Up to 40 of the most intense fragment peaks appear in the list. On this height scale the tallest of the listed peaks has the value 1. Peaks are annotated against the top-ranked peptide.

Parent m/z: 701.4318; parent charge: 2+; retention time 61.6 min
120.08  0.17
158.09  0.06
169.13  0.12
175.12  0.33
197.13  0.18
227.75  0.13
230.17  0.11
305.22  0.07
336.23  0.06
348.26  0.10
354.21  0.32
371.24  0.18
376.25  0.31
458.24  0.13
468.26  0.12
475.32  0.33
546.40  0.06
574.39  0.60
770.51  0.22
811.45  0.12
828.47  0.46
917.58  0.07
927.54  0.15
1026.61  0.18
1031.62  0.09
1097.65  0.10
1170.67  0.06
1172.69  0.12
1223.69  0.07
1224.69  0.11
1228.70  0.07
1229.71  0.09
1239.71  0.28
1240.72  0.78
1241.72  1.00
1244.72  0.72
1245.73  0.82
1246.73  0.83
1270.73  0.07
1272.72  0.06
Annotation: 175.12 y1, 371.24 y3, 828.47 y7, 927.54 y8, 1026.61 y9, 376.25 b1, 475.32 b2, 574.39 b3, 770.51 b5, 917.58 b6, 1031.62 b7, 158.09 y1-NH3, 354.21 y3-NH3, 468.26 y4-NH3, 811.45 y7-NH3, 348.26 a1, 546.40 a3, 458.24 internal-PVFN, 120.08 F immonium, 305.22 whole tag
First choice: [TMTpro]-AVVPVFNPVR, probability 99%
Molecular formula: C60[13C]7H109N15[15N]2O15; Calculated mass: 1400.8465 Da; Intensity explained: 42%; Organism: Homo sapiens; Precursor neutral mass: 1400.849 Da

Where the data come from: Organism of origin: Homo sapiens. Sample details: material: cells. Peptides were produced with trypsin as the protease. Precursors were fragmented using HCD.